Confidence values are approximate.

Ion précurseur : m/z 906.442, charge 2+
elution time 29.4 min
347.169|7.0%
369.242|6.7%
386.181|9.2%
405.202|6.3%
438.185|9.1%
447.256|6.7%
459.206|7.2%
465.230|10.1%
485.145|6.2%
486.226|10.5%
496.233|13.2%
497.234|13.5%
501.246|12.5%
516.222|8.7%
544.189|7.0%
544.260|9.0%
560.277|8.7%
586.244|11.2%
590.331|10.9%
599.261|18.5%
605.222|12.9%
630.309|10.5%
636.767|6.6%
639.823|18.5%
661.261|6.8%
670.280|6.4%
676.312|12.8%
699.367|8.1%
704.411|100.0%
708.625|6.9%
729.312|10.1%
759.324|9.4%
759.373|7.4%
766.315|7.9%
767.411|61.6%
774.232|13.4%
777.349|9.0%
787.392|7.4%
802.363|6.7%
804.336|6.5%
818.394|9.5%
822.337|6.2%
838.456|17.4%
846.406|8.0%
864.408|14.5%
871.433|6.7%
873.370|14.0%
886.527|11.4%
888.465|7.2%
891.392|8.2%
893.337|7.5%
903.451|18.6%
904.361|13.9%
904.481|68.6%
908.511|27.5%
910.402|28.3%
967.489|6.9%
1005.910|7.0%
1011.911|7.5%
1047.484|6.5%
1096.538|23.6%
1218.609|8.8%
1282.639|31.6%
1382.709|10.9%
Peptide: ATEEVSVEEAPGLTSHR (strong)
Elemental formula: C75H122N22O30; Share of listed intensity explained: 18%; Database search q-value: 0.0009
What each peak is: 599.261 = b6-H2O, 767.411 = y7, 838.456 = y8, 967.489 = y9, 1096.538 = y10, 1282.639 = y12

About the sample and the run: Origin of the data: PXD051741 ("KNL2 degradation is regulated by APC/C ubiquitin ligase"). Sample organism: Arabidopsis thaliana. Recorded for this sample: extract: IgG bead affinity purification, in-gel tryptic digest. Proteolysis was carried out with trypsin. The instrument was maXis.